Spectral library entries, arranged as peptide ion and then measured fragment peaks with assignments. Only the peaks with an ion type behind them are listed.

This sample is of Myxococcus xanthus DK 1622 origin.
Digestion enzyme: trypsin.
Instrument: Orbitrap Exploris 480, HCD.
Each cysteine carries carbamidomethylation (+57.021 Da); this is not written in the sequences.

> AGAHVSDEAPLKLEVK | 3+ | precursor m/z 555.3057
[
pico 1048.506 intens. 164 (b11)
pico 838.369 intens. 783 (b9)
pico 826.540 intens. 720 (y7)
pico 767.332 intens. 801 (b8)
pico 749.322 intens. 88 (b8-H2O)
pico 732.906 intens. 77 (y13 2+)
pico 709.867 intens. 291 (b14 2+)
pico 680.438 intens. 213 (int PLKLEV)
pico 664.380 intens. 169 (y12 2+)
pico 645.345 intens. 91 (b13 2+)
pico 638.290 intens. 339 (b7)
pico 616.406 intens. 296 (y5)
pico 614.842 intens. 237 (y11 2+)
pico 581.367 intens. 158 (int PLKLE)
pico 531.958 intens. 120 (y15 3+ isotope)
pico 531.626 intens. 110 (y15 3+)
pico 523.261 intens. 73 (b6)
pico 514.312 intens. 98 (y9 2+ isotope)
pico 513.813 intens. 92 (y9 2+)
pico 488.941 intens. 305 (y13 3+)
pico 488.305 intens. 182 (y4)
pico 470.296 intens. 91 (y4-H2O)
pico 449.292 intens. 462 (y8 2+)
pico 436.230 intens. 300 (b5)
pico 419.688 intens. 73 (b9 2+)
pico 413.773 intens. 999 (y7 2+)
pico 404.768 intens. 72 (y7-H2O 2+)
pico 384.169 intens. 185 (b8 2+)
pico 339.238 intens. 83 (int PLK)
pico 337.161 intens. 351 (b4)
pico 309.167 intens. 221 (a4)
]
Confidence in the match: almost certain

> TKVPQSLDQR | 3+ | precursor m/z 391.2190
[
pico 843.433 intens. 36 (y7)
pico 826.412 intens. 11 (y7-NH3)
pico 746.380 intens. 26 (y6)
pico 729.353 intens. 75 (y6-NH3)
pico 728.374 intens. 20 (y6-H2O)
pico 641.363 intens. 91 (b6)
pico 624.342 intens. 46 (b6-NH3)
pico 623.352 intens. 53 (b6-H2O)
pico 618.320 intens. 507 (y5)
pico 601.300 intens. 20 (y5-NH3)
pico 600.310 intens. 32 (y5-H2O)
pico 554.331 intens. 37 (b5)
pico 535.805 intens. 13 (y9 2+)
pico 531.288 intens. 221 (y4)
pico 527.290 intens. 17 (y9-NH3 2+)
pico 471.750 intens. 13 (y8 2+)
pico 462.750 intens. 20 (y8-H2O 2+)
pico 426.274 intens. 46 (b4)
pico 422.220 intens. 137 (y7 2+)
pico 418.205 intens. 541 (y3)
pico 413.707 intens. 92 (y7-NH3 2+)
pico 413.213 intens. 58 (y7-H2O 2+)
pico 408.261 intens. 12 (b4-H2O)
pico 401.179 intens. 31 (y3-NH3)
pico 385.215 intens. 17 (precursor-H2O 3+)
pico 329.218 intens. 303 (b3)
pico 325.185 intens. 21 (int VPQ)
pico 321.184 intens. 23 (b6 2+)
pico 312.672 intens. 21 (b6-NH3 2+)
pico 311.208 intens. 89 (b3-H2O)
pico 303.178 intens. 999 (y2)
pico 286.151 intens. 82 (y2-NH3)
pico 285.168 intens. 26 (y2-H2O)
pico 277.669 intens. 36 (b5 2+)
pico 269.159 intens. 22 (b5-NH3 2+)
pico 268.664 intens. 10 (b5-H2O 2+)
pico 266.150 intens. 47 (y4 2+)
]
Confidence in the match: almost certain

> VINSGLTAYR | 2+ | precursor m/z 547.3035
[
pico 994.532 intens. 65 (y9)
pico 977.506 intens. 20 (y9-NH3)
pico 881.448 intens. 999 (y8)
pico 864.426 intens. 115 (y8-NH3)
pico 863.433 intens. 45 (y8-H2O)
pico 767.405 intens. 257 (y7)
pico 749.388 intens. 10 (y7-H2O)
pico 680.373 intens. 206 (y6)
pico 623.351 intens. 62 (y5)
pico 538.789 intens. 10 (precursor-NH3 2+)
pico 510.267 intens. 137 (y4)
pico 489.257 intens. 14 (y9-NH3 2+)
pico 488.764 intens. 12 (y9-H2O 2+)
pico 432.718 intens. 22 (y8-NH3 2+)
pico 432.222 intens. 31 (y8-H2O 2+)
pico 414.233 intens. 11 (b4)
pico 409.220 intens. 42 (y3)
pico 372.189 intens. 12 (int INSG)
pico 338.181 intens. 21 (y2)
pico 327.203 intens. 52 (b3)
pico 259.104 intens. 18 (int NSG)
]
Confidence in the match: almost certain

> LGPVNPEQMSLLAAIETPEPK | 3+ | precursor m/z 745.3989
[
pico 1421.756 intens. 68 (b14)
pico 1279.654 intens. 80 (b12)
pico 1181.662 intens. 97 (y11)
pico 1166.584 intens. 562 (b11)
pico 1149.556 intens. 297 (b11-NH3)
pico 1148.571 intens. 210 (b11-H2O)
pico 1068.596 intens. 343 (y10)
pico 1053.504 intens. 335 (b10)
pico 1035.497 intens. 455 (b10-H2O)
pico 966.471 intens. 120 (b9)
pico 955.509 intens. 999 (y9)
pico 937.497 intens. 104 (y9-H2O)
pico 934.463 intens. 76 (y17 2+)
pico 884.474 intens. 951 (y8)
pico 866.473 intens. 68 (y8-H2O)
pico 835.429 intens. 289 (b8)
pico 818.412 intens. 59 (b8-NH3)
pico 817.417 intens. 54 (b8-H2O)
pico 813.435 intens. 704 (y7)
pico 795.419 intens. 54 (y7-H2O)
pico 755.411 intens. 44 (y14-H2O 2+)
pico 707.366 intens. 74 (b7)
pico 700.352 intens. 614 (y6)
pico 682.344 intens. 161 (y6-H2O)
pico 571.309 intens. 524 (y5)
pico 486.203 intens. 50 (int PEQM)
pico 481.280 intens. 269 (b5)
pico 470.262 intens. 479 (y4)
pico 464.251 intens. 146 (b5-NH3)
pico 367.233 intens. 144 (b4)
pico 339.238 intens. 75 (a4)
pico 256.166 intens. 53 (int LAA)
]
Confidence in the match: almost certain

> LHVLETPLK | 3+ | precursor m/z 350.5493
[
pico 682.419 intens. 73 (y6-H2O)
pico 592.344 intens. 396 (b5)
pico 569.326 intens. 103 (y5-H2O)
pico 564.350 intens. 83 (a5)
pico 479.262 intens. 64 (int HVLE)
pico 463.302 intens. 371 (b4)
pico 459.773 intens. 88 (y8-H2O 2+)
pico 458.299 intens. 239 (y4)
pico 440.286 intens. 68 (y4-H2O)
pico 435.309 intens. 60 (a4)
pico 357.249 intens. 999 (y3)
pico 344.546 intens. 198 (precursor-H2O 3+)
pico 342.203 intens. 25 (y6-NH3 2+)
pico 332.207 intens. 117 (b3-H2O)
pico 312.189 intens. 28 (int TPL)
pico 296.676 intens. 46 (b5 2+)
pico 294.183 intens. 59 (int TPL-H2O)
pico 260.197 intens. 443 (y2)
pico 251.150 intens. 952 (b2)
]
Confidence in the match: highly likely